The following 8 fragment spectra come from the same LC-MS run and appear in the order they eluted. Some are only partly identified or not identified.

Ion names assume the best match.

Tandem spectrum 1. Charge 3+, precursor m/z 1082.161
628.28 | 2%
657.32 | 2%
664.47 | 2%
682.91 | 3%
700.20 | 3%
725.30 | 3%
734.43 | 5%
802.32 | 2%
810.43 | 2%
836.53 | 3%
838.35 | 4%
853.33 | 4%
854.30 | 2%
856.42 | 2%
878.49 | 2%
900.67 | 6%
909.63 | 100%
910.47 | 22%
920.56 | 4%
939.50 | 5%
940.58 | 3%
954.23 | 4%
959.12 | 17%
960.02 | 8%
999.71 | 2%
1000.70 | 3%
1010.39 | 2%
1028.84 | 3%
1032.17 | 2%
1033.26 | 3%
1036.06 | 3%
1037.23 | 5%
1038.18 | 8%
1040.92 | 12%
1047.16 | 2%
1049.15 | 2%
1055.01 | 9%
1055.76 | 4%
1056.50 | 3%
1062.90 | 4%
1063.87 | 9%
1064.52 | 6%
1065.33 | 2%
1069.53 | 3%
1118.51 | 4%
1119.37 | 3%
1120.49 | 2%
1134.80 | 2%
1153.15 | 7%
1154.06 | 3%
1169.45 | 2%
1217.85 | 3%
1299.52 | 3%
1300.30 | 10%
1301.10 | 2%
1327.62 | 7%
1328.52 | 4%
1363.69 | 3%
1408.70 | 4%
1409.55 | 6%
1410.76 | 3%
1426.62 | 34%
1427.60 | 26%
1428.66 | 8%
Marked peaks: 909.63 (y17++); 1426.62 (b15+); 1427.60 (b15+ isotope); 959.12 (y18++); 1063.87 (b21++); 1038.18 (y20++); 1153.15 (y22++); 1327.62 (b14+); 939.50 (b10+); 734.43 (y7+); 1328.52 (b14+ isotope); 1408.70 (b15-H2O+); 1118.51 (y11+); 920.56 (y9+); 940.58 (b10+ isotope); 1119.37 (y11+ isotope); 725.30 (b8-H2O+); 628.28 (b7-H2O+); 1169.45 (b12+)
Best hit: AGTGDDEPPVETSAVPTEEQDPTSVNSEGLSK with an M+1 precursor [0.90]
Mods: none; Monoisotopic mass: 3242.4586 Da; Cleavages seen: 7 of 31; Neutral mass: 3243.461 Da (M+1 peak)

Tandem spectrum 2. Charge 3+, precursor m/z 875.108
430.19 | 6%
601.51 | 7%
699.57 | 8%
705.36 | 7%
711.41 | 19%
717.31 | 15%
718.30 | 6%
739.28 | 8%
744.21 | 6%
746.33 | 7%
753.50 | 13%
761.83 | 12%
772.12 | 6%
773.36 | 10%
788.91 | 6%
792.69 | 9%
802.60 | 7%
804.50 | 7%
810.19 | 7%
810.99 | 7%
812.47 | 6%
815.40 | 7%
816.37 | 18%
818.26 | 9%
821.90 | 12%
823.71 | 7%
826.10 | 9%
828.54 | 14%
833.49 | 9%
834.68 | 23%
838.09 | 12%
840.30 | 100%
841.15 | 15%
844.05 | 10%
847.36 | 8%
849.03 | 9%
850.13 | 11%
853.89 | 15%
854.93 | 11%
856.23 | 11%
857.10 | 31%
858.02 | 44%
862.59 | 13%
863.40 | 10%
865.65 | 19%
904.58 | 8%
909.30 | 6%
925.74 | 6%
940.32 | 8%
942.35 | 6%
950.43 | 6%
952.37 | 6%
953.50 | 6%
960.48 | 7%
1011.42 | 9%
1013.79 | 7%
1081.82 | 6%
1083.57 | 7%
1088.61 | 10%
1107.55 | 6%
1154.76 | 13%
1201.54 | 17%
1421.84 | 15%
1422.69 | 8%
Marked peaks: 711.41 (y13++); 816.37 (y8+); 1201.54 (b11+); 1421.84 (y13+); 717.31 (y7+); 1154.76 (b21++); 826.10 (y23+++); 1422.69 (y13+ isotope); 699.57 (b13++); 601.51 (b11++); 705.36 (b6+); 950.43 (y18-H2O++); 953.50 (b17++); 1107.55 (y21-H2O++); 718.30 (y7+ isotope); 430.19 (y4+)
Best hit: FDKEGQPSQLAPVDFFVSTVDPAK with an M+1 precursor [0.90]
Mods: none; Monoisotopic mass: 2621.3013 Da; Cleavages seen: 8 of 23; Neutral mass: 2622.302 Da (M+1 peak)

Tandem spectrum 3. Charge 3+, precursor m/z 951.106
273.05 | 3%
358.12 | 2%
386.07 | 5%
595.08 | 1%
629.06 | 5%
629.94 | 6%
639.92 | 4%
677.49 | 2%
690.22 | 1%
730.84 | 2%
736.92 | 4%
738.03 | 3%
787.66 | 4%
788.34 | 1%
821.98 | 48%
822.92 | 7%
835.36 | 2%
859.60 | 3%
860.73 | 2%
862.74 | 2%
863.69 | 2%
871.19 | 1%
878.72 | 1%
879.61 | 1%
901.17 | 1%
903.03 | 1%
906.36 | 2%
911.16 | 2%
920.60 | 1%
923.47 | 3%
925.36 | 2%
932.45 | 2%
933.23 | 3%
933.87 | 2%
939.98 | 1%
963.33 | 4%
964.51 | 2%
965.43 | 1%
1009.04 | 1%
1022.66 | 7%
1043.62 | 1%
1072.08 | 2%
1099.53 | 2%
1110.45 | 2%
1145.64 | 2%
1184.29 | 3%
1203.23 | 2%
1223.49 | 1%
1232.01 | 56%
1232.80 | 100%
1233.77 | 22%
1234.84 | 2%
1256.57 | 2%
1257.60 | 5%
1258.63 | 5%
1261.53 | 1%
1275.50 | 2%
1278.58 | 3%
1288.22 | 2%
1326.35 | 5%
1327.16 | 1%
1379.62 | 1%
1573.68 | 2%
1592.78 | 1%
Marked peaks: 1022.66 (y19++); 1326.35 (y24++); 639.92 (y12++); 736.92 (b13++); 787.66 (b14++); 1278.58 (y12+); 923.47 (b8+); 1573.68 (b14+); 835.36 (y7+); 1110.45 (y10+)
Best hit: VTMDDFVN(+0.98)GLHEITPAFGASTDDLER [0.90]
Mods: deamidation on N8; Monoisotopic mass: 2850.3018 Da; Cleavages seen: 7 of 25; Neutral mass: 2850.296 Da

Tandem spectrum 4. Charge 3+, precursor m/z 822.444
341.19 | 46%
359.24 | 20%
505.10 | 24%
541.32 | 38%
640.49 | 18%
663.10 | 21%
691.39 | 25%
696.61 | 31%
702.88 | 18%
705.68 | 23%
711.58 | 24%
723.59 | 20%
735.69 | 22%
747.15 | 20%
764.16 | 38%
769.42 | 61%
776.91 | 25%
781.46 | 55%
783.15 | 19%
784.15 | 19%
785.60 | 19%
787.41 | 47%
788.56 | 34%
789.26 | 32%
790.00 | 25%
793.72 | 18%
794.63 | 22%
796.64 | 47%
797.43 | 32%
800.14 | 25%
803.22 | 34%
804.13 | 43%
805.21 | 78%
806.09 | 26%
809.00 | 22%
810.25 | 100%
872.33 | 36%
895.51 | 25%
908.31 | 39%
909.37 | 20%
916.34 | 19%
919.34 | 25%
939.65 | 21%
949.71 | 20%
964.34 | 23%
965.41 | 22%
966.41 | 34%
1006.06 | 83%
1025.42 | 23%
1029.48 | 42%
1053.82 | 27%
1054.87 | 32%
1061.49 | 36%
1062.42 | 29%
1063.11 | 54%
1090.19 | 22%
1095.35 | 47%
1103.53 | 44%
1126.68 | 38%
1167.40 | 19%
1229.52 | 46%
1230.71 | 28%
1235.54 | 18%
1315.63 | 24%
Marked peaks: 1006.06 (b21++); 769.42 (b8+); 1229.52 (b12+); 341.19 (y3+); 1029.48 (b10+); 1230.71 (b12+ isotope); 919.34 (y19++); 949.71 (b20++); 916.34 (b9+); 1235.54 (y13+)
Best hit: EGPETIAAFIAEPVMGAGGVILPPK with an M+1 precursor [0.90]
Mods: none; Monoisotopic mass: 2463.3083 Da; Cleavages seen: 8 of 24; Neutral mass: 2464.310 Da (M+1 peak)

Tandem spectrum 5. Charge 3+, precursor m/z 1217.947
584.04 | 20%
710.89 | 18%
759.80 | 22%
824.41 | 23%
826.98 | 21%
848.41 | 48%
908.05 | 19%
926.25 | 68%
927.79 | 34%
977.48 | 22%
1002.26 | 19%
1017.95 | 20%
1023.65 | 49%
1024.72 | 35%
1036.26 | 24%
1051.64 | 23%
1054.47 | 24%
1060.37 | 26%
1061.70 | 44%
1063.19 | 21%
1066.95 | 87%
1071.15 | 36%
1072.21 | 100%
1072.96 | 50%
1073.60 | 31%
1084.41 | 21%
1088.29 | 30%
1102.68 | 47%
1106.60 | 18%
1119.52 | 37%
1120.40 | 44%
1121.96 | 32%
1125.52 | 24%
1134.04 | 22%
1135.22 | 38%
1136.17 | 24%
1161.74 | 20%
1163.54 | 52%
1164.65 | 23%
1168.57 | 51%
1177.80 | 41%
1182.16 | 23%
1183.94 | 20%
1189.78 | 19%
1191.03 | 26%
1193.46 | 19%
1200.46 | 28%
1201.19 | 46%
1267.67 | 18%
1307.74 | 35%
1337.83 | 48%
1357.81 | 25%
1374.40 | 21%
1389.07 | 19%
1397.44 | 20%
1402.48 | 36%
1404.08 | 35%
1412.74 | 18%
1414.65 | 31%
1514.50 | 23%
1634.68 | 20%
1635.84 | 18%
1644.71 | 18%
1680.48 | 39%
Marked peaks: 848.41 (y7+); 1337.83 (b25++); 1402.48 (b26++); 927.79 (b18++); 1414.65 (y25++); 1357.81 (y24++); 824.41 (b8+); 977.48 (y8+)
Best hit: LAGIDLQILSAQVTQSTDFTELSNQEPWLSSMK with an M+1 precursor [0.45]; else LAGIDLQILSAQVTQSTDFTELSN(+0.98)QEPWLSSMK [0.05]; else LAGIDLQILSAQVTQSTDFTELSNQ(+0.98)EPWLSSMK [0.05]
The 1 Da shift has two readings: isotope or deamidation.
Neutral mass: 3650.819 Da (M+1 peak)

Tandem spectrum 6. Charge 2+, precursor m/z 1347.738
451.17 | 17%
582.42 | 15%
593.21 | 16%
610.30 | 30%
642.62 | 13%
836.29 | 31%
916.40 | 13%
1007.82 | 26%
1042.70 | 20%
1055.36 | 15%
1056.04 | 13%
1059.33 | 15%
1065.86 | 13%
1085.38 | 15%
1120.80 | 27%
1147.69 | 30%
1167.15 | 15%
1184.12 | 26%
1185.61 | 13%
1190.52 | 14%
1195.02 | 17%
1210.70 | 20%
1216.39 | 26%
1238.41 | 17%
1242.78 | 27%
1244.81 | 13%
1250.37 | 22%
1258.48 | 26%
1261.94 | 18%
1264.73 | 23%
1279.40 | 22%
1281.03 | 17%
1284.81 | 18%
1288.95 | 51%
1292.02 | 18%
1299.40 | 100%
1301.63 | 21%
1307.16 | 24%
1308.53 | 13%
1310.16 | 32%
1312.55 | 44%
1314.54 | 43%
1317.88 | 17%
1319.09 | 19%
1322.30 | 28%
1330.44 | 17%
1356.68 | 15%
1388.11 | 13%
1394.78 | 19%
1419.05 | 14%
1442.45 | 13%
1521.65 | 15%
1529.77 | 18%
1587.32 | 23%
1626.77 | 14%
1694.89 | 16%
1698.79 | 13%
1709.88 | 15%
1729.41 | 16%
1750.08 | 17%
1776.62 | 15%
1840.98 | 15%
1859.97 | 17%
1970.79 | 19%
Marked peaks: 1314.54 (a13+); 836.29 (y8+); 610.30 (y6+); 1970.79 (b19+); 593.21 (y6-NH3+)
Best hit: GFLGQPQLESALTGMDLVIIPAGIPR with an M+1 precursor [0.25]
Neutral mass: 2693.461 Da (M+1 peak)

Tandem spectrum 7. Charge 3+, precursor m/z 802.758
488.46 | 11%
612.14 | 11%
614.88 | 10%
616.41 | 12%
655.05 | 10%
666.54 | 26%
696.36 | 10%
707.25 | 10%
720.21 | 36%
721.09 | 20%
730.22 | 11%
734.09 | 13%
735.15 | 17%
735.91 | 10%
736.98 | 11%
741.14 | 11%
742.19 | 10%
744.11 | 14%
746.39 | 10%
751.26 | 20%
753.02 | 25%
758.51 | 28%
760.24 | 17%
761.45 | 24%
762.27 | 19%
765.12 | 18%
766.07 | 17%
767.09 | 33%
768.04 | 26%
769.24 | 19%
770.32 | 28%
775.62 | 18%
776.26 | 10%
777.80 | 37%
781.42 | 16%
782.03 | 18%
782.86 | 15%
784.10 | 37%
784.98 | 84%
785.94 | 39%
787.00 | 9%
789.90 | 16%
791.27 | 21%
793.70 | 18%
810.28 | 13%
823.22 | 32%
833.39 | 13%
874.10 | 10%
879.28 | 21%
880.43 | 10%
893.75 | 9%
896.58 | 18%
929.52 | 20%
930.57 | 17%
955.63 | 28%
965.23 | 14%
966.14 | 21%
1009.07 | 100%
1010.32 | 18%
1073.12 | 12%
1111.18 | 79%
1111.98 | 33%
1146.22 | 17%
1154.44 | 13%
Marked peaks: 758.51 (y14++); 770.32 (y7+); 666.54 (y12++); 761.45 (b8+); 879.28 (y16++); 929.52 (y17++); 1146.22 (y22++); 965.23 (y18++); 1073.12 (b21++ or y20-H2O++)
Best hit: LAGFSATLQAIVSFVENSGDHIK with an M+2 precursor [0.55]
Neutral mass: 2405.252 Da (M+2 peak)

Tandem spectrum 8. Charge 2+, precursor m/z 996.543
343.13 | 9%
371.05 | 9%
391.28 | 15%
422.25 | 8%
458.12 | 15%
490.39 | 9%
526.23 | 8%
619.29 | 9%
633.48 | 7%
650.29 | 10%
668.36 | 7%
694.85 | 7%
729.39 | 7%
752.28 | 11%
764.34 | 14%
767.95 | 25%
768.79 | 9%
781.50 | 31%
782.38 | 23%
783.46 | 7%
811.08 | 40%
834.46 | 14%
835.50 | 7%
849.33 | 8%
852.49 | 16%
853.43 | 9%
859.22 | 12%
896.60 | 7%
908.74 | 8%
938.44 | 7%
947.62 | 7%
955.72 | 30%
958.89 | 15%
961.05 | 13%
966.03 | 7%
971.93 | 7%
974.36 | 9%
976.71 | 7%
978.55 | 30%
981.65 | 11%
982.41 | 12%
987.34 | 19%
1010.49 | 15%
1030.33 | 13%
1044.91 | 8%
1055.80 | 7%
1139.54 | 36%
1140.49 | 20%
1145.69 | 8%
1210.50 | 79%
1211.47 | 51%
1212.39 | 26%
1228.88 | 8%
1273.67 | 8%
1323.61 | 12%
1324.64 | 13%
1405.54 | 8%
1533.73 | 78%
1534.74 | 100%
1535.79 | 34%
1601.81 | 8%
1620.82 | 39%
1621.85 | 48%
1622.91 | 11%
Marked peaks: 1210.50 (y10+); 1533.73 (y13+); 1211.47 (y10+ isotope); 1621.85 (y14+ isotope); 811.08 (y14++); 1620.82 (y14+); 1139.54 (y9+); 781.50 (b8+); 782.38 (y6+); 1140.49 (y9+ isotope); 987.34 (precursor-H2O++); 852.49 (b9+); 1010.49 (y8+); 458.12 (b5+); 391.28 (y3+); 764.34 (y6-H2O+); 834.46 (b9-H2O+); 1323.61 (y11+); 981.65 (b10+); 650.29 (b7-H2O+); 490.39 (y4+); 853.43 (b9+ isotope); 619.29 (y5+); 343.13 (a4+); 783.46 (y6+ isotope); 668.36 (b7+)
Best hit: SGLLSPLIAEDIYEVIMK with an M+1 precursor [0.99]
Mods: none; Monoisotopic mass: 1990.0697 Da; Cleavages seen: 10 of 17; Neutral mass: 1991.071 Da (M+1 peak)

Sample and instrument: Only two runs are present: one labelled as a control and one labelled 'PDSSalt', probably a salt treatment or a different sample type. Digestion: trypsin. Fragmentation was carried out by CID. Fragments were measured at unit resolution, so match them within 0.5 m/z.